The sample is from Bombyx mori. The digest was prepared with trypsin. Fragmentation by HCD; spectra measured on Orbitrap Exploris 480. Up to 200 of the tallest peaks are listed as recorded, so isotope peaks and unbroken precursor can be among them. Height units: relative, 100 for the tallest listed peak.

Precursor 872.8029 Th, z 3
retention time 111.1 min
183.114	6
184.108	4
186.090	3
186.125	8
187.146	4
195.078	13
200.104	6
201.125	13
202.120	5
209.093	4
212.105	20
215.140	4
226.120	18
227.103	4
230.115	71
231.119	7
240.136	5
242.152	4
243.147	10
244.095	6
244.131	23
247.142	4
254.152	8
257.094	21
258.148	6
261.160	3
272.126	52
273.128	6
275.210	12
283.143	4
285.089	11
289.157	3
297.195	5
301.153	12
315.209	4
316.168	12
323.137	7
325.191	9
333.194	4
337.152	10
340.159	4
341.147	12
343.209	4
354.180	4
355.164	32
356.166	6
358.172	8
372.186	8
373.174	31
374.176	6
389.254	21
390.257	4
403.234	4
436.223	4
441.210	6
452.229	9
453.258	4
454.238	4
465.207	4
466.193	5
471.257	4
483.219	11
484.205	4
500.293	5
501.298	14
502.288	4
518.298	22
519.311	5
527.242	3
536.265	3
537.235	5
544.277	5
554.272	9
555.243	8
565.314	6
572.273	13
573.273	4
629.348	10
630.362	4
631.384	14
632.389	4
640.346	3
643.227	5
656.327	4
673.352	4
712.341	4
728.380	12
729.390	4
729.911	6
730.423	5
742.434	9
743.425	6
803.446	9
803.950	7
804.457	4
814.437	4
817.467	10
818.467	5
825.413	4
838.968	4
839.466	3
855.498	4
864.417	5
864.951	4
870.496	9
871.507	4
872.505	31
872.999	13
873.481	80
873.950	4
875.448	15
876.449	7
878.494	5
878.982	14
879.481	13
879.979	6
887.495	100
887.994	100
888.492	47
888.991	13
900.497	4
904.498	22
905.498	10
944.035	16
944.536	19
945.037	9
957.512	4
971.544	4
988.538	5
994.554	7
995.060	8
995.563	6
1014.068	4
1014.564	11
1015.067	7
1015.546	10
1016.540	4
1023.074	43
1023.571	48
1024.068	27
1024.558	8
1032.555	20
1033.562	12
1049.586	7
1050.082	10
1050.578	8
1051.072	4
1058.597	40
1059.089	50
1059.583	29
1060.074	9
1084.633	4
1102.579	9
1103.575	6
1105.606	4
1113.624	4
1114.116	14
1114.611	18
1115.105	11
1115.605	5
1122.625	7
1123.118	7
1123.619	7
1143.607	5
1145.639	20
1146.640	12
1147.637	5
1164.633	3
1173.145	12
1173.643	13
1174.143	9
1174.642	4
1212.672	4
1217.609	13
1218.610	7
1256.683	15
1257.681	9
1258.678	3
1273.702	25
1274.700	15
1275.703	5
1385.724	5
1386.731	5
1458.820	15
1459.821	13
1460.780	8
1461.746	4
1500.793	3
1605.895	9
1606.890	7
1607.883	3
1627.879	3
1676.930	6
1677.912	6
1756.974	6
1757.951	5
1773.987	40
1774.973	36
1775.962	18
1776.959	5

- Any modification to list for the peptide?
  Yes, the peptide has carbamidomethylation on K13.

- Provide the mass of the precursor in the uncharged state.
  Neutral mass = 3 × (m/z − 1.00728) = 2615.387 Da.

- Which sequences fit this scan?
  DGVTQAGTLPAFK(cam)QIQSWIENKK [90%]

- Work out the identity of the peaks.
  - 275.210: y2
- 389.254: y3
- 518.298: y4
- 631.384: y5
- 817.467: y6
- 904.498: y7
- 1032.555: y8
- 1145.639: y9
- 1273.702: y10
- 1458.820: y11
- 729.911: y11^2
- 1605.895: y12
- 803.446: y12^2
- 1676.930: y13
- 838.968: y13^2
- 1773.987: y14
- 887.495: y14^2
- 944.035: y15^2
- 994.554: y16^2
- 1023.074: y17^2
- 1058.597: y18^2
- 1122.625: y19^2
- 1173.145: y20^2
- 272.126: b3
- 373.174: b4
- 572.273: b6
- 500.293: y4-H2O
- 1256.683: y10-NH3
- 1756.974: y14-NH3
- 878.494: y14-H2O^2
- 878.982: y14-NH3^2
- 1014.068: y17-H2O^2
- 1014.564: y17-NH3^2
- 1049.586: y18-H2O^2
- 1050.082: y18-NH3^2
- 1113.624: y19-H2O^2
- 1114.116: y19-NH3^2
- 1164.633: y20-NH3^2
- 355.164: b4-H2O
- 483.219: b5-H2O
- 484.205: b5-NH3
- 555.243: b6-NH3
- 712.341: b8-H2O
- 825.413: b9-H2O
- 244.131: a3
- 544.277: a6
- 183.114: int VT-H2O
- 187.146: int TL-CO
- 200.104: int QA
- 201.125: int VT
- 202.120: int TQ-CO
- 212.105: int TQ-H2O
- 215.140: int TL
- 230.115: int TQ
- 240.136: int GVT-H2O
- 242.152: int QI
- 243.147: int NK
- 244.095: int EN
- 258.148: int GVT
- 283.143: int TQA-H2O
- 301.153: int TQA
- 316.168: int PAF
- 333.194: int FK(cam)
- 629.348: int PAFK(cam)Q
- 742.434: int PAFK(cam)QI
- 231.119: int TQ isotope
- 273.128: b3 isotope
- 356.166: b4-H2O isotope
- 374.176: b4 isotope
- 390.257: y3 isotope
- 573.273: b6 isotope
- 632.389: y5 isotope
- 803.950: y12^2 isotope
- 804.457: y12^2 2nd isotope
- 818.467: y6 isotope
- 839.466: y13^2 isotope
- 879.481: y14-NH3^2 isotope
- 879.979: y14-NH3^2 2nd isotope
- 887.994: y14^2 isotope
- 888.492: y14^2 2nd isotope
- 888.991: y14^2 3rd isotope
- 905.498: y7 isotope
- 944.536: y15^2 isotope
- 945.037: y15^2 2nd isotope
- 995.060: y16^2 isotope
- 995.563: y16^2 2nd isotope
- 1015.067: y17-NH3^2 isotope
- 1023.571: y17^2 isotope
- 1024.068: y17^2 2nd isotope
- 1033.562: y8 isotope
- 1050.578: y18-NH3^2 isotope
- 1051.072: y18-NH3^2 2nd isotope
- 1059.089: y18^2 isotope
- 1059.583: y18^2 2nd isotope
- 1114.611: y19-NH3^2 isotope
- 1115.105: y19-NH3^2 2nd isotope
- 1115.605: y19-NH3^2 3rd isotope
- 1123.118: y19^2 isotope
- 1123.619: y19^2 2nd isotope
- 1146.640: y9 isotope
- 1147.637: y9 2nd isotope
- 1173.643: y20^2 isotope
- 1174.143: y20^2 2nd isotope
- 1174.642: y20^2 3rd isotope
- 1257.681: y10-NH3 isotope
- 1258.678: y10-NH3 2nd isotope
- 1274.700: y10 isotope
- 1275.703: y10 2nd isotope
- 1459.821: y11 isotope
- 1606.890: y12 isotope
- 1607.883: y12 2nd isotope

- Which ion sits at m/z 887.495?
  The ion observed at m/z 887.495 is y14^2. It represents the last 14 residues (PAFKQIQSWIENKK), charge 2+.

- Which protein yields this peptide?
  Vitellogenin (VG, Q27309), residues 503 to 525; number of other genes with the same peptide: 1.

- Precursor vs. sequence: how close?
  Error +6.2 ppm vs. calculated m/z 872.7975.